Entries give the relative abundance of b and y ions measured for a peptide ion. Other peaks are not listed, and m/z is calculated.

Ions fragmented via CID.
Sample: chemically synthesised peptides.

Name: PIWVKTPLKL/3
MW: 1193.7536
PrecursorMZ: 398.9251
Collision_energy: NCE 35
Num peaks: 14
211.144 545 b2
235.670 91 y4^2+
260.197 45 y2
286.194 681 y5^2+
363.221 590 b6^2+
373.281 136 y3
468.289 136 b8^2+
470.334 772 y4
492.816 999 y8^2+
496.292 227 b4
532.337 227 b9^2+
549.358 136 y9^2+
571.381 363 y5
624.387 318 b5

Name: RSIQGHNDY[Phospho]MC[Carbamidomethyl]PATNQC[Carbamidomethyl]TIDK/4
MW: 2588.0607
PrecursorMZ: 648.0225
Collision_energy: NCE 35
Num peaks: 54
227.126 10 b6^3+
244.140 20 b2
262.140 80 y2
271.656 10 b5^2+
318.655 10 y5^2+
340.185 10 b6^2+
357.224 10 b3
375.224 40 y3
382.684 20 y6^2+
384.492 20 b9^3+
397.207 10 b7^2+
428.173 40 b10^3+
439.705 50 y7^2+
476.271 60 y4
481.516 210 b11^3+
485.283 30 b4
490.229 110 y8^2+
513.867 110 b12^3+
525.748 30 y9^2+
537.546 240 b13^3+
542.305 50 b5
571.229 220 b14^3+
574.274 300 y10^2+
576.235 250 b9^2+
609.243 110 b15^3+
636.302 310 y5
641.755 40 b10^2+
651.929 10 b16^3+
654.290 10 y11^2+
679.363 20 b6
683.262 10 y16^3+
702.269 20 y17^3+
705.273 90 b17^3+
719.810 20 y12^2+
721.771 999 b11^2+
738.955 20 b18^3+
764.361 160 y6
776.650 50 b19^3+
782.650 30 y19^3+
793.406 30 b7
805.816 250 b13^2+
814.992 60 b20^3+
841.325 20 y13^2+
856.339 40 b14^2+
878.404 180 y7
898.838 20 y14^2+
908.433 50 b8
913.361 10 b15^2+
955.860 10 y15^2+
977.390 10 b16^2+
979.451 200 y8
1050.488 10 y9
1052.900 10 y17^2+
1147.541 30 y10

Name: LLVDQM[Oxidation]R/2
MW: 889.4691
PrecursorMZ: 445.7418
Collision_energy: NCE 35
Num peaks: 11
175.119 10 y1
227.175 999 b2
322.154 20 y2
326.244 50 b3
332.658 110 y5^2+
389.200 300 y6^2+
450.213 10 y3
565.240 200 y4
569.329 10 b5
664.308 649 y5
777.392 50 y6

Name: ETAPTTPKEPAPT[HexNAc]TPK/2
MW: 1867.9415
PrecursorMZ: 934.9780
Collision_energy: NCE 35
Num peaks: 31
345.213 80 y3
500.235 20 b5
526.767 20 b10^2+
562.285 10 b11^2+
601.283 190 b6
634.840 40 y10^2+
649.340 20 y4
685.364 40 y11^2+
735.888 10 y12^2+
746.393 210 y5
762.875 40 b13^2+
784.414 999 y13^2+
813.399 10 b14^2+
817.430 60 y6
819.933 170 y14^2+
826.430 120 b8
861.925 40 b15^2+
870.457 210 y15^2+
914.483 450 y7
955.473 460 b9
1043.526 130 y8
1052.526 10 b10
1123.563 569 b11
1171.620 30 y9
1220.616 20 b12
1268.673 989 y10
1369.721 70 y11
1470.769 20 y12
1524.743 70 b13
1567.821 30 y13
1625.791 170 b14

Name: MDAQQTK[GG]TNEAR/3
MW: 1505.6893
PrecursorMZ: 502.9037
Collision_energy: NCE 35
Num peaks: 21
175.119 20 y1
246.156 120 y2
247.075 180 b2
295.648 20 y5^2+
318.112 60 b3
375.199 60 y3
416.717 180 y6^2+
446.170 60 b4
459.211 140 b7^2+
467.241 230 y7^2+
489.242 150 y4
531.270 70 y8^2+
566.756 10 b9^2+
574.229 110 b5
590.289 350 y5
595.300 80 y9^2+
630.818 999 y10^2+
675.277 50 b6
688.332 679 y11^2+
832.427 20 y6
933.475 10 y7

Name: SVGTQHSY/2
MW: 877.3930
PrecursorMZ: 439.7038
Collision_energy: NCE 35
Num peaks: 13
182.081 20 y1
187.108 300 b2
244.129 20 b3
269.113 20 y2
345.177 20 b4
346.654 50 y6^2+
396.188 20 y7^2+
406.172 20 y3
534.231 40 y4
610.294 20 b6
635.278 40 y5
692.300 999 y6
697.326 20 b7

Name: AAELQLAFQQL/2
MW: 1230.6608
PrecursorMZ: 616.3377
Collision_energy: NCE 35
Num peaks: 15
260.160 46 y2
272.124 46 b3
385.208 105 b4
388.219 256 y3
513.267 325 b5
535.287 999 y4
606.325 546 y5
626.351 256 b6
697.388 662 b7
719.409 337 y6
844.456 418 b8
847.467 105 y7
960.551 93 y8
972.515 151 b9
1100.573 58 b10

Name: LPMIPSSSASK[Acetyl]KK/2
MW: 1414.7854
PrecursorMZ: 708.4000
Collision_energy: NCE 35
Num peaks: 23
342.185 170 b3
345.711 10 y6^2+
432.743 10 y8^2+
445.313 10 y3
455.269 140 b4
481.269 60 y9^2+
532.345 10 y4
537.811 40 y10^2+
552.321 20 b5
571.300 20 b11^2+
603.382 60 y5
635.347 20 b12^2+
639.353 10 b6
651.858 160 y12^2+
690.414 270 y6
777.446 20 y7
864.479 20 y8
884.455 10 b9
961.531 999 y9
1074.615 50 y10
1141.592 10 b11
1205.656 60 y11
1269.687 30 b12

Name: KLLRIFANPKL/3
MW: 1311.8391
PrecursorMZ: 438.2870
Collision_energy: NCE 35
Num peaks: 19
132.102 50 y1
242.186 30 b2
260.197 20 y2
345.203 20 y6^2+
355.270 30 b3
357.250 100 y3
386.266 30 b6^2+
421.784 210 b7^2+
471.293 290 y4
478.806 290 b8^2+
479.795 90 y8^2+
511.371 10 b4
527.332 270 b9^2+
536.337 539 y9^2+
542.330 80 y5
591.380 549 b10^2+
592.879 999 y10^2+
689.398 10 y6
956.604 50 b8

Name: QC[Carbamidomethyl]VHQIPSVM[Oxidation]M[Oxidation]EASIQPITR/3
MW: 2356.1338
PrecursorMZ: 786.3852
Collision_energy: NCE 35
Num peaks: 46
243.655 13 y4^2+
276.167 51 y2
307.685 13 y5^2+
327.145 38 b5^2+
364.227 13 y6^2+
383.687 26 b6^2+
388.165 26 b3
389.251 64 y3
407.743 26 y7^2+
432.213 51 b7^2+
443.261 51 y8^2+
486.303 999 y4
507.783 64 y9^2+
525.224 77 b4
581.300 51 y10^2+
598.781 90 b10^2+
614.362 500 y5
653.282 90 b5
654.818 282 y11^2+
672.299 179 b11^2+
704.352 205 y12^2+
727.446 230 y6
736.820 307 b12^2+
747.868 77 y13^2+
766.366 538 b6
772.339 320 b13^2+
796.395 577 y14^2+
814.478 359 y7
815.855 384 b14^2+
852.937 51 y15^2+
863.419 295 b7
872.397 141 b15^2+
885.515 243 y8
916.966 51 y16^2+
936.426 563 b16^2+
950.451 38 b8
985.495 64 y17^2+
1014.558 141 y9
1035.030 51 y18^2+
1041.495 77 b18^2+
1049.520 154 b9
1092.018 38 b19^2+
1115.045 26 y19^2+
1161.593 77 y10
1196.555 38 b10
1308.629 51 y11